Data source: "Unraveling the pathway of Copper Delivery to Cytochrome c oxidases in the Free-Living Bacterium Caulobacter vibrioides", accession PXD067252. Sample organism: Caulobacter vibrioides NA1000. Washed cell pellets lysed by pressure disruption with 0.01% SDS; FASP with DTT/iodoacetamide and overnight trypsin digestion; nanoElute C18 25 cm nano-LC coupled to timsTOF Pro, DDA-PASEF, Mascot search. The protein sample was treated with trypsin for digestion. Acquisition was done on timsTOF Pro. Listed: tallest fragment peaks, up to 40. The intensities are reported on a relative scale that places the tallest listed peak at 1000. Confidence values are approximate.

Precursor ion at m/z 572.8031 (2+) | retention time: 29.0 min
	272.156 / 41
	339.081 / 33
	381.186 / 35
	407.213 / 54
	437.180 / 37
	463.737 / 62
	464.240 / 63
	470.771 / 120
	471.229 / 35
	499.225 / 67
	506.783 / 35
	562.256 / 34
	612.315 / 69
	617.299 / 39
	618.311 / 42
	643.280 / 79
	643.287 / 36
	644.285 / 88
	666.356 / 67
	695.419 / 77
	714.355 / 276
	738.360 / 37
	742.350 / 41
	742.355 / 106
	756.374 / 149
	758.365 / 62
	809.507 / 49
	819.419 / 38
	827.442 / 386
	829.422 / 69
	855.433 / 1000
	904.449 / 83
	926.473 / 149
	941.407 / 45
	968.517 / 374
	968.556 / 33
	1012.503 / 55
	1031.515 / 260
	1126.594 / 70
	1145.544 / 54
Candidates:
* LPYTHSGVLAS	98%
Molecular formula: C52H81N13O16 | Calculated monoisotopic mass: 1143.5924 Da | Precursor mass error: -0.7 ppm | Share of listed intensity explained: 55% | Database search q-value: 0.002 | From protein: D-alanine--D-alanine ligase (ddl, Q9A5A9) | Residues: 92-102 | Observed mass: 1143.592 Da | Specificity: one end was not made by the enzyme | Order not shown by the fragments: P2-H5, S6-G7, A10-S11
Labelled peaks: 272.156: y3-H2O | 381.186: internal HSGV | 612.315: b5 | 643.280: internal PYTHSG | 738.360: b7-H2O | 756.374: b7 | 827.442: a8 | 855.433: b8 | 968.517: b9 | 1031.515: y10